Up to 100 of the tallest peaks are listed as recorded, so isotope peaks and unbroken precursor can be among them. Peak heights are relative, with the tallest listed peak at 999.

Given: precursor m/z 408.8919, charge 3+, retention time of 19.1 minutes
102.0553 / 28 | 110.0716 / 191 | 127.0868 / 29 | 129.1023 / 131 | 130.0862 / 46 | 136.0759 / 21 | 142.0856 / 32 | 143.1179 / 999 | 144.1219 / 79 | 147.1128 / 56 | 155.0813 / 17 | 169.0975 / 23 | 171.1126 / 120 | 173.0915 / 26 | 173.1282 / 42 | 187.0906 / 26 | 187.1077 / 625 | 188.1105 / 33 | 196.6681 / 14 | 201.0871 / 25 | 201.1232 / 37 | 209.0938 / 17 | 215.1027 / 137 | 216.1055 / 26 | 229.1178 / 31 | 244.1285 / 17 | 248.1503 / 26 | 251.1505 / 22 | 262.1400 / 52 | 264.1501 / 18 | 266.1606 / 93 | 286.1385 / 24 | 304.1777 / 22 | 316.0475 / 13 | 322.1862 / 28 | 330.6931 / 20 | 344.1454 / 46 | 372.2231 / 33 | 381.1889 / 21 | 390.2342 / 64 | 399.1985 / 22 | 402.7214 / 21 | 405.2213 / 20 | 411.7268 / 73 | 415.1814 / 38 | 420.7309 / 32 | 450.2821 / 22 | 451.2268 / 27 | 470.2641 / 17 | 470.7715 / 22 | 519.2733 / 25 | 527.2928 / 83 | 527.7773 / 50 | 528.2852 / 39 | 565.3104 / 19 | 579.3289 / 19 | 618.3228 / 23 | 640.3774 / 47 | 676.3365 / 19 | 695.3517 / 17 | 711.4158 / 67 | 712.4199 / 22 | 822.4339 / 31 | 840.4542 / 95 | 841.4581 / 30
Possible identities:
1. GIDVEALHKDK (99%)
Modified residues: none; Elemental formula: C53H89N15O18; Calculated mass: 1223.6510 Da; Error: +2.3 ppm; Share of listed intensity explained: 86%; Bond coverage: 9 of 10; Protein: Complement C3 isoform X1 (LOC106564830, A0A1S3L7F1); Protein positions: 383-393; Organism: Salmo salar; Residues the ladder does not order: G1-I2
Annotation:
mz,ion
102.0553,Imm-E
110.0716,Imm-H
129.1023,y1-H2O
130.0862,y1-NH3
143.1179,a2
144.1219,a2 isotope
147.1128,y1
171.1126,b2
173.0915,internal-EA-CO
187.1077,y3-NH3++
201.0871,internal-EA
201.1232,internal-ID-CO
215.1027,internal-DV
216.1055,internal-DV isotope
229.1178,internal-ID
244.1285,y2-H2O
251.1505,internal-LH
262.1400,y2
264.1501,y4++
266.1606,internal-HK
286.1385,b3
322.1862,internal-ALH
344.1454,internal-DVE
372.2231,y3-H2O
381.1889,internal-HKD
390.2342,y3
411.7268,y7-H2O++
415.1814,internal-DVEA
420.7309,y7++
450.2821,internal-ALHK
451.2268,internal-EALH
470.2641,y8++
519.2733,y9-NH3++
527.2928,y4
527.7773,y9++
640.3774,y5
711.4158,y6
712.4199,y6 isotope
840.4542,y7
841.4581,y7 isotope

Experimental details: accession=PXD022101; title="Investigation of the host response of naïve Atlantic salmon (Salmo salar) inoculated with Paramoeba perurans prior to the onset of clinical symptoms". The sample material stems from Salmo salar. The sample: material: blood serum. The protease used was trypsin. Instrument = Q Exactive; fragmentation = HCD.